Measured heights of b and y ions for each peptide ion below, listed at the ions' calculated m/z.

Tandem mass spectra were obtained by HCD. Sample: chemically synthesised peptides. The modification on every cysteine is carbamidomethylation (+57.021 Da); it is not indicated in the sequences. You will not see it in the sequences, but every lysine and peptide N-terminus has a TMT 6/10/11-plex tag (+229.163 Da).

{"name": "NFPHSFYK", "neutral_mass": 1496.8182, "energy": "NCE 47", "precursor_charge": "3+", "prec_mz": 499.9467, "ms2": [[344.213,95,"b1"],[363.200,5,"b4++"],[376.276,22,"y1"],[406.716,3,"b5++"],[491.282,100,"b2"],[539.339,15,"y2"],[588.334,4,"b3"],[686.407,5,"y3"],[773.440,5,"y4"]]}

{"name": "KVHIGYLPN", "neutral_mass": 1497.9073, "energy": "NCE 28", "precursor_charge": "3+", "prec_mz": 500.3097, "ms2": [[133.061,2,"y1"],[230.114,60,"y2"],[343.198,2,"y3"],[412.281,6,"b3++"],[468.823,5,"b4++"],[497.334,10,"b5++"],[578.866,68,"b6++"],[635.408,100,"b7++"]]}

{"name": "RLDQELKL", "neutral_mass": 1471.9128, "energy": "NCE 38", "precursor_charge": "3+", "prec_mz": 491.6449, "ms2": [[132.102,4,"y1"],[193.639,4,"b1++"],[307.695,100,"b3++"],[371.724,4,"b4++"],[436.245,18,"b5++"],[489.360,28,"y2"],[492.787,4,"b6++"],[499.355,2,"b2"],[602.444,14,"y3"],[614.382,11,"b3"],[731.486,5,"y4"],[859.545,14,"y5"],[871.484,5,"b5"],[984.568,3,"b6"]]}

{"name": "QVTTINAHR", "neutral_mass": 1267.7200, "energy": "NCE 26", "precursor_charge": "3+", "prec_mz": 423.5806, "ms2": [[156.593,2,"y2++"],[175.119,23,"y1"],[192.111,4,"y3++"],[249.133,12,"y4++"],[305.675,9,"y5++"],[312.178,15,"y2"],[356.198,5,"y6++"],[358.229,24,"b1"],[383.215,24,"y3"],[457.297,29,"b2"],[497.258,100,"y4"],[558.345,21,"b3"],[610.342,28,"y5"],[659.393,58,"b4"],[711.390,23,"y6"],[772.477,7,"b5"],[812.437,4,"y7"]]}

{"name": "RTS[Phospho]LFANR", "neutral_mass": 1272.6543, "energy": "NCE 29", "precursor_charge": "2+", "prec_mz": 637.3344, "ms2": [[175.119,100,"y1"],[289.162,31,"y2"],[360.199,41,"y3"],[386.271,66,"b1"],[487.319,18,"b2"],[493.257,5,"b6++"],[507.267,45,"y4"],[550.279,14,"b7++"],[620.352,93,"y5"],[767.401,6,"b4"],[787.350,11,"y6"],[888.398,6,"y7"],[914.470,9,"b5"],[1099.550,21,"b7"]]}

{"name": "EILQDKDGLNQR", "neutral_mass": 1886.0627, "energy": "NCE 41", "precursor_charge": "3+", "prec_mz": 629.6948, "ms2": [[175.119,39,"y1"],[303.178,4,"y2"],[359.213,59,"b1"],[417.220,8,"y3"],[472.297,37,"b2"],[530.305,48,"y4"],[585.381,27,"b3"],[587.326,100,"y5"],[593.366,8,"b6++"],[650.879,43,"b7++"],[679.390,36,"b8++"],[702.353,8,"y6"],[708.394,9,"y10++"],[713.440,12,"b4"],[735.932,14,"b9++"],[764.936,14,"y11++"],[792.953,13,"b10++"],[828.466,33,"b5"],[856.983,13,"b11++"],[1174.638,3,"y8"]]}

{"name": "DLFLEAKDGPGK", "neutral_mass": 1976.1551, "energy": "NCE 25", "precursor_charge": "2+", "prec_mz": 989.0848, "ms2": [[345.197,6,"b1"],[376.276,3,"y1"],[458.281,4,"b2"],[530.350,5,"y3"],[565.850,4,"y7++"],[587.371,100,"y4"],[605.350,6,"b3"],[630.372,2,"y8++"],[686.914,2,"y9++"],[695.903,13,"b8++"],[702.398,6,"y5"],[718.434,6,"b4"],[724.414,1,"b9++"],[801.451,1,"b11++"],[816.990,34,"y11++"],[847.476,10,"b5"],[918.513,4,"b6"],[1059.656,4,"y6"],[1130.693,10,"y7"],[1259.736,6,"y8"],[1275.771,6,"b7"],[1372.820,4,"y9"],[1390.798,71,"b8"],[1447.820,3,"b9"],[1519.888,3,"y10"],[1601.894,1,"b11"],[1632.973,3,"y11"]]}

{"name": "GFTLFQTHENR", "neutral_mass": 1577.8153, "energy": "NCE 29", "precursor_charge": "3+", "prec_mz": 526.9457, "ms2": [[175.119,5,"y1"],[278.135,22,"y4++"],[289.162,20,"y2"],[328.659,20,"y5++"],[392.688,7,"y6++"],[418.204,22,"y3"],[434.260,6,"b2"],[466.223,19,"y7++"],[522.765,2,"y8++"],[535.308,45,"b3"],[555.263,45,"y4"],[581.316,5,"b8++"],[645.838,11,"b9++"],[648.392,100,"b4"],[656.311,60,"y5"],[702.859,4,"b10++"],[784.370,31,"y6"],[795.460,32,"b5"],[923.519,11,"b6"],[931.438,11,"y7"],[1024.567,8,"b7"]]}

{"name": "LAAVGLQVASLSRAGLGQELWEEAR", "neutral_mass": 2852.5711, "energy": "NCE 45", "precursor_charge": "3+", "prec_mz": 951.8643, "ms2": [[175.119,70,"y1"],[246.156,65,"y2"],[343.254,68,"b1"],[375.199,24,"y3"],[414.291,81,"b2"],[485.328,84,"b3"],[504.241,9,"y4"],[584.397,37,"b4"],[641.418,100,"b5"],[690.321,11,"y5"],[748.462,1,"b13++"],[754.502,34,"b6"],[801.405,1,"y14++"],[803.405,20,"y6"],[812.491,2,"b15++"],[882.561,32,"b7"],[897.544,1,"b17++"],[901.463,1,"y16++"],[932.447,6,"y7"],[961.573,2,"b18++"],[981.629,6,"b8"],[1026.094,5,"b19++"],[1050.545,2,"y19++"],[1052.667,3,"b9"],[1060.506,2,"y8"],[1082.636,2,"b20++"],[1117.527,11,"y9"],[1135.598,3,"y21++"],[1139.699,3,"b10"],[1185.132,2,"y22++"],[1220.651,2,"y23++"],[1230.611,3,"y10"],[1256.169,2,"y24++"],[1287.633,12,"y11"],[1340.237,2,"b24++"],[1358.670,12,"y12"]]}

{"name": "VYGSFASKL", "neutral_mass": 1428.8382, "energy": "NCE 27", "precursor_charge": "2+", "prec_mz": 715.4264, "ms2": [[329.239,100,"b1"],[489.360,10,"y2"],[492.302,32,"b2"],[549.323,13,"b3"],[576.392,16,"y3"],[636.355,16,"b4"],[647.429,17,"y4"],[649.879,53,"b8++"],[783.424,9,"b5"],[794.497,9,"y5"],[854.461,10,"b6"],[881.529,6,"y6"],[938.551,19,"y7"],[941.493,4,"b7"],[1101.614,49,"y8"]]}